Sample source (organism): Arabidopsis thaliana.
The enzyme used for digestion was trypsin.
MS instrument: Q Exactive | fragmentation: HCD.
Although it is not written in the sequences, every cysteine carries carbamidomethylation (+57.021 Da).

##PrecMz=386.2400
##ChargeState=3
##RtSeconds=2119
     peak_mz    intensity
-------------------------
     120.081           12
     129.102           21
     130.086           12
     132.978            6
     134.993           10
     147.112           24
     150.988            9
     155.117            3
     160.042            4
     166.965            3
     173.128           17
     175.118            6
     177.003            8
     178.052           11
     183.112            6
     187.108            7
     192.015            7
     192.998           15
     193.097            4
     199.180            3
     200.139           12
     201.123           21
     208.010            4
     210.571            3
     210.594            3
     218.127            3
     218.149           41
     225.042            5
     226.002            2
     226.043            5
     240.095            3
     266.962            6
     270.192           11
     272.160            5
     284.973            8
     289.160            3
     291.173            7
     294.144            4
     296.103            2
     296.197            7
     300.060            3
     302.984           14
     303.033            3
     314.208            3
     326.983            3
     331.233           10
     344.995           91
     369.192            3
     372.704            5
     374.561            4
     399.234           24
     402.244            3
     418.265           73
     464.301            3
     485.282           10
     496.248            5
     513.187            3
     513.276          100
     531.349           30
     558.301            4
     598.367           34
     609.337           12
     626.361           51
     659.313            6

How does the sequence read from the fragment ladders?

Since the precursor at m/z 386.2400 has charge 3+, its neutral mass is 1155.698 Da.

Reading from the C-terminal end, the y series starts at water plus a proton (19.018):
y1 147.112: +128.094 = K
y2 218.149: +71.037 = A
y3 331.233: +113.084 = L/I
y4 418.265: +87.032 = S
y5 531.349: +113.084 = L/I
From the last y ion to the whole peptide (MH+): 625.36 = a stretch of undetermined residues

b series, read from the N-terminus, beginning at a proton (1.007):
b2 270.192: +269.185 = a gap (could be L/I + R, in either order)
b3 399.234: +129.042 = E
b4 513.276: +114.042 = N
b5 626.361: +113.085 = L/I

These steps get as far as <gap 269.185>ENLLSLAK, leaving the gaps open. L stands for leucine or isoleucine, which have the same mass.

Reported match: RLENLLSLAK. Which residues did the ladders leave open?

269.185 Da is RL, whose residues add up to 269.185.
Peptide mass: 1155.698 Da (calculated).

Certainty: near certain, 99%
Ion assignments: y1 at 147.112, y2 at 218.149, y3 at 331.233, y4 at 418.265, y5 at 531.349, b2 at 270.192, b3 at 399.234, b4 at 513.276, b5 at 626.361, y1-H2O at 129.102, y1-NH3 at 130.086, y2-H2O at 200.139, y2-NH3 at 201.123, y3-NH3 at 314.208, b4-NH3 at 496.248, b5-NH3 at 609.337, a4 at 485.282, a5 at 598.367, internal SLA at 272.160